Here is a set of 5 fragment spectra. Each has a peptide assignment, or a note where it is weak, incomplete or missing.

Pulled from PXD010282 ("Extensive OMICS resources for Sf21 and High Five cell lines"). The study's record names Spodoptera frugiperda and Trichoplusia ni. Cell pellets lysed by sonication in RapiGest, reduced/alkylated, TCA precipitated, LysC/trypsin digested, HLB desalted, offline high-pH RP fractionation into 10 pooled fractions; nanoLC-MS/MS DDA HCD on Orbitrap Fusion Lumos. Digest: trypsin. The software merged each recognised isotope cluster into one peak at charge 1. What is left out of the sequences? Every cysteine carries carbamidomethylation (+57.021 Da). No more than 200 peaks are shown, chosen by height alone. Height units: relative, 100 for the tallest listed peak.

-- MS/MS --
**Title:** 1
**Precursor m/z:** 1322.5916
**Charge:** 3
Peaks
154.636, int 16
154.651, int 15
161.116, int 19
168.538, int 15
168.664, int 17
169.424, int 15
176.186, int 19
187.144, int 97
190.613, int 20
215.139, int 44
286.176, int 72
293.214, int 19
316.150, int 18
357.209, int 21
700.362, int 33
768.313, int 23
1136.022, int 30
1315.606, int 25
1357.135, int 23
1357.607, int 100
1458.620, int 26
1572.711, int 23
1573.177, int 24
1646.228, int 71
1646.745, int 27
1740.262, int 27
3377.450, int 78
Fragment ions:
- y6, 700.362
- y11, 1315.606
- y31, 3377.450
- b2, 215.139
- b3, 286.176
- b4, 357.209
- a2, 187.144
- int VES, 316.150
Sequences that fit:
- TLAAMTSFVESDGEGAEPKPSVSEDDEEDELPARDEL: possible

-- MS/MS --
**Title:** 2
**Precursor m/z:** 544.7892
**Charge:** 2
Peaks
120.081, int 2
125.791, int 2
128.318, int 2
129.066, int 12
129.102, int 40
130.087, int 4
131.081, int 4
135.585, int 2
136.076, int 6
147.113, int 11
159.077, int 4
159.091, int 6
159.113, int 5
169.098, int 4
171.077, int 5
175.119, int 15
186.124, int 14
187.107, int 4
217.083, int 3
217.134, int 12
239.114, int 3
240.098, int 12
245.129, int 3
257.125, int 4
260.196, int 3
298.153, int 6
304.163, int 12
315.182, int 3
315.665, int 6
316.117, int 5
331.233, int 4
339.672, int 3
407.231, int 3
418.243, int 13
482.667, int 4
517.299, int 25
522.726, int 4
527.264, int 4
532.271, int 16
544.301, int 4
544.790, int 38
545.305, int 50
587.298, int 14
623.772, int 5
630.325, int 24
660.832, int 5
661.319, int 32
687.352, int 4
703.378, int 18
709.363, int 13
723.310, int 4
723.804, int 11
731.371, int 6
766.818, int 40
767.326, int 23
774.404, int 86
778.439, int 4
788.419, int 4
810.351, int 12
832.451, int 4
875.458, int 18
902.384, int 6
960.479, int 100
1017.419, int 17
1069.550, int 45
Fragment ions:
- y1, 175.119
- y2, 304.163
- y4, 532.271
- y5, 661.319
- y6, 774.404
- y7, 960.479
- b2, 315.182
- b2-17, 298.153
- prec^2+, 544.790
- immonium W, 159.091
Sequences that fit:
- KWLEVEER: probable
- KWIEVEER: unlikely
The sequence fits with Ile and with Leu.

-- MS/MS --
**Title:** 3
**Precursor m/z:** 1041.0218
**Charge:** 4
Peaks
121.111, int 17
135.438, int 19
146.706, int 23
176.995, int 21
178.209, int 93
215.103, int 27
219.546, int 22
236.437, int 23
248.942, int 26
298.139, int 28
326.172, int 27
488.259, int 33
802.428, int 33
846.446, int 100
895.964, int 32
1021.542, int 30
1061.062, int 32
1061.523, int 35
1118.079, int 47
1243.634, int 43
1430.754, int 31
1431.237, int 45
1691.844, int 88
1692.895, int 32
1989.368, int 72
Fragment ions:
- y5, 488.259
- y12, 1243.634
- y16, 1691.844
- y16^2+, 846.446
- y17^2+, 895.964
- y27^2+, 1430.754
- b2, 215.103
- int APE, 298.139
- int PLD, 326.172
Sequences that fit:
- DVASGAPEAIQDFPLDSTIITNDVPTHIAELEEAIAAGNR: possible

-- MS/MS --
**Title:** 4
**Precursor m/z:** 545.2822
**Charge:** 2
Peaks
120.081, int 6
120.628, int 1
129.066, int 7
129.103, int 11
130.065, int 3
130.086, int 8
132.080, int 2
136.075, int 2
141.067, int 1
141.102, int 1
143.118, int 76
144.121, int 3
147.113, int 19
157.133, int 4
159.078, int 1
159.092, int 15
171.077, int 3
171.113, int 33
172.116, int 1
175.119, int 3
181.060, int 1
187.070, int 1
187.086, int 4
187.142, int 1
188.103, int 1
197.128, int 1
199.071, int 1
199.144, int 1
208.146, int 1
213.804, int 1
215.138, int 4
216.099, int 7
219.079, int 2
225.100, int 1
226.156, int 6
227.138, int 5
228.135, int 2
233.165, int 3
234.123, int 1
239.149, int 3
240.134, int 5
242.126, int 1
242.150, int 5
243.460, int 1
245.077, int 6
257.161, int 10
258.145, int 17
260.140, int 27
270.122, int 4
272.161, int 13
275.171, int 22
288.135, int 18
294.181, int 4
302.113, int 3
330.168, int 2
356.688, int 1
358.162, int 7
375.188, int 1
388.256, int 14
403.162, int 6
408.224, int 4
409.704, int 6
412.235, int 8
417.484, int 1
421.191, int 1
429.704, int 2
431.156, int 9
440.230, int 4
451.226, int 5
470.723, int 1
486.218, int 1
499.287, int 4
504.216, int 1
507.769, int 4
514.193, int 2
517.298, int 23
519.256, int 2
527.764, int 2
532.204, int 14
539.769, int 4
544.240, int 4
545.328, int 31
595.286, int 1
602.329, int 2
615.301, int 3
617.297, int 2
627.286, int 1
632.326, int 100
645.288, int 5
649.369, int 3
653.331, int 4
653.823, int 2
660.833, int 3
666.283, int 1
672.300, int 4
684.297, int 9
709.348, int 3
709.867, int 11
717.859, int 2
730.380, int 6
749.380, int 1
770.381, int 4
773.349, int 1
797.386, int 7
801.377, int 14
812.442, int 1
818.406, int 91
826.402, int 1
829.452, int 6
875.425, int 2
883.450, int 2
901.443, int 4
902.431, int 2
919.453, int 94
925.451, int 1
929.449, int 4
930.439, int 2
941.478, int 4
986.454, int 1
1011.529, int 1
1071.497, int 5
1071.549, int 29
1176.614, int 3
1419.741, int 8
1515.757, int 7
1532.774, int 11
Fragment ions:
- y1, 147.113
- y2, 275.171
- y3, 388.256
- y4, 517.298
- y5, 632.326
- y6, 818.406
- y6^2+, 409.704
- y7, 919.453
- b2, 171.113
- b3, 272.161
- y1-18, 129.103
- y1-17, 130.086
- y2-18, 257.161
- y2-17, 258.145
- y4-18, 499.287
- y5-17, 615.301
- y6-17, 801.377
- y7-18, 901.443
- y7-17, 902.431
- y7-18^2+, 451.226
- y8-18^2+, 507.769
- b4-18, 440.230
- b6-18, 684.297
- b7-18, 797.386
- b8-18, 925.451
- a2, 143.118
- int LT-28, 187.142
- int LT-18, 197.128
- int LT, 215.138
- int IQ, 242.150
- int DE, 245.077
- int TW-28, 260.140
- int TW-18, 270.122
- int TW, 288.135
- int WD, 302.113
- int DEI, 358.162
- int TWD, 403.162
- int WDE, 431.156
- int DEIQ, 486.218
- int TWDE, 532.204
- int WDEI, 544.240
- immonium W, 159.092
- a2 iso1, 144.121
- b2 iso1, 172.116
Sequences that fit:
- GLTWDEIQK: confident

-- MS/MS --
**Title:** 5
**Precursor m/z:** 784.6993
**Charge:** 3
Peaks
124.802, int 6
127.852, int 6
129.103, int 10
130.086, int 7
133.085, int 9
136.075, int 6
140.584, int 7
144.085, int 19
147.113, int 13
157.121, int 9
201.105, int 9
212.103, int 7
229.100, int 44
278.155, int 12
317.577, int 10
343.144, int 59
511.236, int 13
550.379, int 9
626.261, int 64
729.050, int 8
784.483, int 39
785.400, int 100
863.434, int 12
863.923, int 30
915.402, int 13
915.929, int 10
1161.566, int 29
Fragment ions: no ion series assigned
Sequences that fit: not identified